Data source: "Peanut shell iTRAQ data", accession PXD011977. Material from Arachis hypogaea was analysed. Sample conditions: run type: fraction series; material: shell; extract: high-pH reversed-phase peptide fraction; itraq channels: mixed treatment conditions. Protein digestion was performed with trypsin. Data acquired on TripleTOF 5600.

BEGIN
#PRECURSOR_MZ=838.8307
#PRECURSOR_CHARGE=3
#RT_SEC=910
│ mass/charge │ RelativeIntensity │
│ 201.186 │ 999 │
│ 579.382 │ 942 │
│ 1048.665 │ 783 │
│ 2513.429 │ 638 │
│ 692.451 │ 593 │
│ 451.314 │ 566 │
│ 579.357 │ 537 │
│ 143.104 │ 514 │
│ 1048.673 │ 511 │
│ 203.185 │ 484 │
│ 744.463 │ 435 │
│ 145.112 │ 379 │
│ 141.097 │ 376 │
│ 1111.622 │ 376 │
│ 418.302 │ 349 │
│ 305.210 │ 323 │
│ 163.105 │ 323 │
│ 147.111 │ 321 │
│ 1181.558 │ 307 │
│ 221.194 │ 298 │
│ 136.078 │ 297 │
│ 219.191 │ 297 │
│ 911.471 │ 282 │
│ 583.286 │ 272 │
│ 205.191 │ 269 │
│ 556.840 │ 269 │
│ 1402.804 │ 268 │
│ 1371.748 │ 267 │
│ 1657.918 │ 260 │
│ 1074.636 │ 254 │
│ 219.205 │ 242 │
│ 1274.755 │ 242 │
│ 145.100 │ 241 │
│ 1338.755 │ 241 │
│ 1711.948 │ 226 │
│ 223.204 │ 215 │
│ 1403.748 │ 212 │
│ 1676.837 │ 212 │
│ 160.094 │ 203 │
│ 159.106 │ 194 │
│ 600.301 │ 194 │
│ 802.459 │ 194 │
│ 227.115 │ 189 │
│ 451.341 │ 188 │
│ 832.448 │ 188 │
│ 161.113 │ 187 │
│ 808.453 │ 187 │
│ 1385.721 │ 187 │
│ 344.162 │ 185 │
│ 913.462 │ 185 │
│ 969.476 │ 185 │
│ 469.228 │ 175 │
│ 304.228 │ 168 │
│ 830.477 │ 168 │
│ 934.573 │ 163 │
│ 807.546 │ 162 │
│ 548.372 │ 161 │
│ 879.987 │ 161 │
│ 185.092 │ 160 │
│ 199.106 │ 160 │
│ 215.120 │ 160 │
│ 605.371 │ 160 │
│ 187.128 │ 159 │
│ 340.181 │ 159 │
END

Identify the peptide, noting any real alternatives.
#1 [+304.2054]-LK[+304.2054]M[+15.9949]DPELENQIGAK[+304.2054]: 0.99

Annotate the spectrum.
579.382: y3; 1048.673: b4-64; 418.302: b1; 556.840: b4^2; 1402.804: y10; 1338.755: b6; 934.573: y6; 605.371: b5^2

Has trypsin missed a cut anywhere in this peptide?
1 missed, following K2.

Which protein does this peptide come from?
Formate dehydrogenase, mitochondrial (Ahy_A05g022553, A0A444Z225), residues 228 to 241.

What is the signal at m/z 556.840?
Ion b4^2 is the peak at m/z 556.840: the first 4 residues (LKMD), charge 2+.